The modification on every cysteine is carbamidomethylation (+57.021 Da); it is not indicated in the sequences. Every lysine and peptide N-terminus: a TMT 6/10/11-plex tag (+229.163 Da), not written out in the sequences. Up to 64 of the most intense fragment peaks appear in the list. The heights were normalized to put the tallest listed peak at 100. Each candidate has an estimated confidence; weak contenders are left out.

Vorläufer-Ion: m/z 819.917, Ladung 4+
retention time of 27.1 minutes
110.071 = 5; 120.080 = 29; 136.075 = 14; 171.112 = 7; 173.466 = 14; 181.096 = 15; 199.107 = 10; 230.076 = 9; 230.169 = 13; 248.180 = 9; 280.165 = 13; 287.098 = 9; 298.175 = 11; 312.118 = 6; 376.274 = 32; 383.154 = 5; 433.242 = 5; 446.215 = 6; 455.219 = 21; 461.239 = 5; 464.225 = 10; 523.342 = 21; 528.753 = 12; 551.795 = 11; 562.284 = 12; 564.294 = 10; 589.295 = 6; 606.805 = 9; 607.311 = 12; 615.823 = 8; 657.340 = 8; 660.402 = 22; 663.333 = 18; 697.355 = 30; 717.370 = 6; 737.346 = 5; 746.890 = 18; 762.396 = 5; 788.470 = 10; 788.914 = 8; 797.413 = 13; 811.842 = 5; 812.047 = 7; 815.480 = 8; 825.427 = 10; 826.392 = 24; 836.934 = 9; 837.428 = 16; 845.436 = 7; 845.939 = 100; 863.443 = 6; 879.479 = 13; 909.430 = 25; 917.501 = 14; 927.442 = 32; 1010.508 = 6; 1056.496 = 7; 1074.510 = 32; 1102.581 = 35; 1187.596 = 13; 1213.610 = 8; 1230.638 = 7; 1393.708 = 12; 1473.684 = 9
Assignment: NAM[Oxidation]TYTFLNDGIPTVYQGQEQHFK
Reliability: 99%
Molecular formula: C142[13C]8H224N34[15N]2O44S
Calculated monoisotopic mass: 3275.6327 Da
Share of listed intensity explained: 79%
Bonds covered: 17 of 23
Organism: Chaetomium thermophilum
Observed mass: 3275.639 Da
Peak labels: 845.939 [y12++], 1102.581 [y7], 927.442 [b6], 1074.510 [b7], 376.274 [y1], 697.355 [y9++], 120.080 [imm. F], 909.430 [b6-H2O], 826.392 [b5], 660.402 [y3], 523.342 [y2], 746.890 [y10++], 663.333 [b4], 837.428 [y12-NH3++], 181.096 [internal-PT-H2O], 917.501 [y5], 136.075 [imm. Y], 280.165 [internal-PTV-H2O], 230.169 [intact tag], 1187.596 [b8], 797.413 [y11++], 1393.708 [y9], 607.311 [y8-NH3++], 562.284 [b3], 551.795 [y7++], 298.175 [internal-PTV], 199.107 [internal-PT], 564.294 [y12+++], 230.076 [internal-ND], 1473.684 [b11], 287.098 [internal-NDG], 836.934 [y12-H2O++], 1213.610 [y8-NH3], 615.823 [y8++], 1056.496 [b7-H2O], 1230.638 [y8], 171.112 [internal-GI], 589.295 [internal-PTVYQ], 863.443 [b6-CH4SO], 1010.508 [b7-CH4SO], 461.239 [internal-PTVY], 110.071 [imm. H], 762.396 [b5-CH4SO]

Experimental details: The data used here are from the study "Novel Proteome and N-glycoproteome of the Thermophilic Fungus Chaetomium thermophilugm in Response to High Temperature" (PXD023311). Sample: Thermochaetoides thermophila. Sample details: strain: CGMCC 3.17990; material: mycelium; medium: CCM medium; time: 3 days growth; temperature: 30, 50 and 55 °C mixed in one TMT set; fraction: 11. The proteins were cleaved with trypsin. How were the spectra acquired? On Q Exactive Plus, using HCD.